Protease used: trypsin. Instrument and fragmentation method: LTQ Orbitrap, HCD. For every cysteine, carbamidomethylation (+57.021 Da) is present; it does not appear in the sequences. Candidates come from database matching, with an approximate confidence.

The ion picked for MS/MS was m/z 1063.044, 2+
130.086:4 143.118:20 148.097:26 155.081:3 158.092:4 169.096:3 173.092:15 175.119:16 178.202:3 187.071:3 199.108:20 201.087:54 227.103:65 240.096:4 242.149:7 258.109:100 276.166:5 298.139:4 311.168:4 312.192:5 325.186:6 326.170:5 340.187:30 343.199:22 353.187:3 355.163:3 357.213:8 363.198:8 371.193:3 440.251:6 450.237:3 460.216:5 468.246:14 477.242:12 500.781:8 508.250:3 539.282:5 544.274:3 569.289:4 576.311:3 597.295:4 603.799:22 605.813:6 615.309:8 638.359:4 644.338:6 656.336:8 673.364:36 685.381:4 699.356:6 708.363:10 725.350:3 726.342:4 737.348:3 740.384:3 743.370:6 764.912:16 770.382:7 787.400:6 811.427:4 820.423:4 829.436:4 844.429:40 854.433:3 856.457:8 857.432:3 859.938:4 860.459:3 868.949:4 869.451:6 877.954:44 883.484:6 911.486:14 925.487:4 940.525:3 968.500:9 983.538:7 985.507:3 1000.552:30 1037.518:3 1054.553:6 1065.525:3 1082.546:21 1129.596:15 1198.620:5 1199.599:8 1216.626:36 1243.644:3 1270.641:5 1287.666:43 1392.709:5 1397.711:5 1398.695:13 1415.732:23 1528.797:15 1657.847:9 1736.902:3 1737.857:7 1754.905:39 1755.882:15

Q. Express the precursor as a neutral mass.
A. The m/z less the proton mass (1.00728), all multiplied by 2, is 2124.073 Da.

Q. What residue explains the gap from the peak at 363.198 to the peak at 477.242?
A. The gap is 114.044, which matches asparagine (N), residue mass 114.043.

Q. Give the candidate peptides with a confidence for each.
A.
#1 AEGIPELQASEK[Dimethyl]GNPVNSTR [fairly high, 90%]

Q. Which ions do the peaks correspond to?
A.
y1-NH3 158.092
a2 173.092
y1 175.119
int EG 187.071
int PE-CO 199.108
b2 201.087
int PE 227.103
b3-H2O 240.096
int LQ 242.149
b3 258.109
y2 276.166
int IPE 340.187
a4 343.199
b4-H2O 353.187
y3 363.198
b4 371.193
a5 440.251
b5-H2O 450.237
y4-NH3 460.216
b5 468.246
y4 477.242
int PELQA 539.282
a6 569.289
y5 576.311
b6 597.295
y12 2+ 644.338
y6-NH3 656.336
y6 673.364
y13-H2O 2+ 699.356
y13 2+ 708.363
y14 2+ 764.912
y7-NH3 770.382
y7 787.400
b8-H2O 820.423
y15 2+ 829.436
y8 844.429
y16-H2O 2+ 868.949
y16-NH3 2+ 869.451
y16 2+ 877.954
y17-H2O 2+ 925.487
y9-NH3 983.538
y9 1000.552
y10 1129.596
y11-H2O 1198.620
y11-NH3 1199.599
y11 1216.626
y12-NH3 1270.641
y12 1287.666
y13-H2O 1397.711
y13-NH3 1398.695
y13 1415.732
y14 1528.797
y15 1657.847
y16-H2O 1736.902
y16 1754.905